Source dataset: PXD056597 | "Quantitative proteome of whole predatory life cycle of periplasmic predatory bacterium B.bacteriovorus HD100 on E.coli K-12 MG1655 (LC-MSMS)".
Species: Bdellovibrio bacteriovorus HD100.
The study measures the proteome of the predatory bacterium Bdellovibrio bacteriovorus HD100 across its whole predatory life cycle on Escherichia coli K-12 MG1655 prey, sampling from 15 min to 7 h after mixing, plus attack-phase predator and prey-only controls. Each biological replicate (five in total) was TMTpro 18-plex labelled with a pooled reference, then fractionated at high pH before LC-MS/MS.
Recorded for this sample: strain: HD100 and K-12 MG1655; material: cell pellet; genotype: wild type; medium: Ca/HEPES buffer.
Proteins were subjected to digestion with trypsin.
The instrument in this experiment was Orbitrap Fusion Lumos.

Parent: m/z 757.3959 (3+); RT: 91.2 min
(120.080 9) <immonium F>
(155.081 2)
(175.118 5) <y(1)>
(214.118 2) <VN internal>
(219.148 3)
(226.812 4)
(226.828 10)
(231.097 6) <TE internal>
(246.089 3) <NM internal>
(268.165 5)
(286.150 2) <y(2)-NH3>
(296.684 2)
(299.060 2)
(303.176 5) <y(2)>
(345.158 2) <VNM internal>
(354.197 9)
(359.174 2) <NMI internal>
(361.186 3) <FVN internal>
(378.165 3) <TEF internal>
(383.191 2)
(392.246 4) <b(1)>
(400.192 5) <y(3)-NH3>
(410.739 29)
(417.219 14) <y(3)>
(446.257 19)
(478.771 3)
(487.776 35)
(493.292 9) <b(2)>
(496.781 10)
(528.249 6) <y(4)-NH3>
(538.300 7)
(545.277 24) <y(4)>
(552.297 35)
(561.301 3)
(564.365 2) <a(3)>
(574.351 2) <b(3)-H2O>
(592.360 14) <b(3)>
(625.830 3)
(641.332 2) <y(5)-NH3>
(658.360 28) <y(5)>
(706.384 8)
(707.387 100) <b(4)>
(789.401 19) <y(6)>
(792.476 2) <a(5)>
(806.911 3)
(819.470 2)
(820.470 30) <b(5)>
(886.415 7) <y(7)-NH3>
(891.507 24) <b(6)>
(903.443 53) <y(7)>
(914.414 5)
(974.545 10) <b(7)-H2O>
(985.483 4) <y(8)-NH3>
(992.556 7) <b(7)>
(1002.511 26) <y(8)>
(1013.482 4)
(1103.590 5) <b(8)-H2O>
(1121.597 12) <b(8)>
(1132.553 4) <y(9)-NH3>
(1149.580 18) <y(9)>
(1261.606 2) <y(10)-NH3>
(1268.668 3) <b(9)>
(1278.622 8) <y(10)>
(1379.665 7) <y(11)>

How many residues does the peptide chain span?
Residue count: 17.

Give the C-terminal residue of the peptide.
R = arginine.

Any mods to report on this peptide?
Yes. Mods: a TMTpro tag on the N-terminus.

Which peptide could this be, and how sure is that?
[+304.2071]-STVDLATEFVNMIQNQR (0.99)

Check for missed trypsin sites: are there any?
None.

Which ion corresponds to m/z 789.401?
m/z: 789.401 | Ion: y(6) | Description: the last 6 residues (MIQNQR), charge 1+

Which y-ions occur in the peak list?
y1, y2, y3, y4, y5, y6, y7, y8, y9, y10 and y11.